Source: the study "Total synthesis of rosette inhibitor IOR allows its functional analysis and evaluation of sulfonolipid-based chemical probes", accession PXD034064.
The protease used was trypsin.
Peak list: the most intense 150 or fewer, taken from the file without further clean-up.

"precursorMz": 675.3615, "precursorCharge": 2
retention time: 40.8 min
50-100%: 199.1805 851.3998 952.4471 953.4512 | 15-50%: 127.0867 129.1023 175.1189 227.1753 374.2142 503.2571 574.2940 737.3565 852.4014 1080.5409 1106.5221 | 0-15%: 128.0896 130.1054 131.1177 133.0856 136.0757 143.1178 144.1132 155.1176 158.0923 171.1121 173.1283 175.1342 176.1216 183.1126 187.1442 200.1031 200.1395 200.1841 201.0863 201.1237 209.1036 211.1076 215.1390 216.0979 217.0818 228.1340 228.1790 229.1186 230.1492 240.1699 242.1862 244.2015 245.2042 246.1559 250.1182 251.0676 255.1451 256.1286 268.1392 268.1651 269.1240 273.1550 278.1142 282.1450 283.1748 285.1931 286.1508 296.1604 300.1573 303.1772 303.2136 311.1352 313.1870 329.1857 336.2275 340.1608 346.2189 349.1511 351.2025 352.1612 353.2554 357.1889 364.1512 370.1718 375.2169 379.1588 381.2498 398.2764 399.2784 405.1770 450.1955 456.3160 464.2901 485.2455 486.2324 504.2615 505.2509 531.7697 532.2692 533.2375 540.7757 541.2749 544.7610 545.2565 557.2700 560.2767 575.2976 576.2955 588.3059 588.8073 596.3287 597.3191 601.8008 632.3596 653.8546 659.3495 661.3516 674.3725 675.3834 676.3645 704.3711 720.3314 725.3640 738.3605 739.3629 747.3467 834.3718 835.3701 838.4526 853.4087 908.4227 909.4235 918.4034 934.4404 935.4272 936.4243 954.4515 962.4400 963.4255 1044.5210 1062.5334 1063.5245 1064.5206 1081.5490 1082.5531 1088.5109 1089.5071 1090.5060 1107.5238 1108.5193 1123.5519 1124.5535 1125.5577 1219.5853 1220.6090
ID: LLK[Carbamyl]TNYAEAQR
Match probability: 80%
Alternative assignments: [Carbamyl]-LLKTNYAEAQR, 10%
Neutral mass: 1348.708 Da
Assignments (best match): 136.0757 is imm(Y), 158.0923 is y1-NH3, 175.1189 is y1, 176.1216 is y1 isotope, 199.1805 is a2, 200.1031 is int AQ, 200.1841 is a2 isotope, 201.0863 is int AE, 216.0979 is int TN, 227.1753 is b2, 228.1790 is b2 isotope, 250.1182 is int NY-CO, 255.1451 is int K[Carbamyl]T-H2O, 273.1550 is int K[Carbamyl]T, 278.1142 is int NY, 285.1931 is int LK[Carbamyl], 286.1508 is y2-NH3, 303.1772 is y2, 349.1511 is int NYA, 357.1889 is y3-NH3, 364.1512 is int YAE, 374.2142 is y3, 375.2169 is y3 isotope, 379.1588 is int TNY, 381.2498 is b3-NH3, 398.2764 is b3, 399.2784 is b3 isotope, 450.1955 is int TNYA, 485.2455 is y4-H2O, 486.2324 is y4-NH3, 503.2571 is y4, 504.2615 is y4 isotope, 557.2700 is y5-NH3, 574.2940 is y5, 575.2976 is y5 isotope, 576.2955 is y5 2nd isotope, 588.3059 is b10 2+, 588.8073 is b10 2+ isotope, 720.3314 is y6-NH3, 737.3565 is y6, 738.3605 is y6 isotope, 739.3629 is y6 2nd isotope, 834.3718 is y7-NH3, 835.3701 is y7-NH3 isotope, 851.3998 is y7, 852.4014 is y7 isotope, 853.4087 is y7 2nd isotope, 934.4404 is y8-H2O, 935.4272 is y8-NH3, 936.4243 is y8-NH3 isotope, 952.4471 is y8, 953.4512 is y8 isotope, 954.4515 is y8 2nd isotope, 1106.5221 is y9-NH3, 1107.5238 is y9-NH3 isotope, 1108.5193 is y9-NH3 2nd isotope, 1123.5519 is y9, 1124.5535 is y9 isotope, 1125.5577 is y9 2nd isotope